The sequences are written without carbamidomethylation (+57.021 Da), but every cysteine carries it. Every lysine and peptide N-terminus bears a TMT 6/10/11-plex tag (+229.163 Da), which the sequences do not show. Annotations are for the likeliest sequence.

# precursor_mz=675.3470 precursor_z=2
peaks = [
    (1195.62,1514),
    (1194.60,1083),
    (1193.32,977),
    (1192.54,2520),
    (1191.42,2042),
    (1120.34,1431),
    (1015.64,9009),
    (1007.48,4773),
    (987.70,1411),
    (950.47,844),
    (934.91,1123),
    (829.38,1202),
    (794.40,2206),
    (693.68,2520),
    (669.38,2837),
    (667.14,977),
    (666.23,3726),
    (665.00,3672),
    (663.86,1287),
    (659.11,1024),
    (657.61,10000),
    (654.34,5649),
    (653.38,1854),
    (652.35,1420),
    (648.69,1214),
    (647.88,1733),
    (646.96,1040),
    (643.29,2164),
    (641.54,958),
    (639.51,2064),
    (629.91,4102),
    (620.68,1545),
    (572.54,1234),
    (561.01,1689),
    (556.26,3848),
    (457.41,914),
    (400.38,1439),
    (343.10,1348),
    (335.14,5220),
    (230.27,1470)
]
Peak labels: y2 +CR 335.14; y6 794.40; y8 +GV 950.47; y9 +G 1007.48; b1 +L 343.10; b2 +G 400.38; b3 +G 457.41; b4 +V 556.26; b5 +L 669.38; b6 +C 829.38; b8 +GE 1015.64; a5 641.54; precursor-H2O^2 666.23
ID: LGGVLCGECR
Confidence: high, 99%
Modifications: only the fixed ones
Molecular formula: C52[13C]4H97N16[15N]O17S2
Calculated mass: 1348.6794 Da
Mass error: +0.0 ppm
Species: Saccharomyces cerevisiae
Neutral mass: 1348.679 Da
Order taken from the database: G7-E8, C9-R10

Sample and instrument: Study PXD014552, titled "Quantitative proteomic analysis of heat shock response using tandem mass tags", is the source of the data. Origin (species): Saccharomyces cerevisiae. Fragment m/z values are accurate only to about 0.5.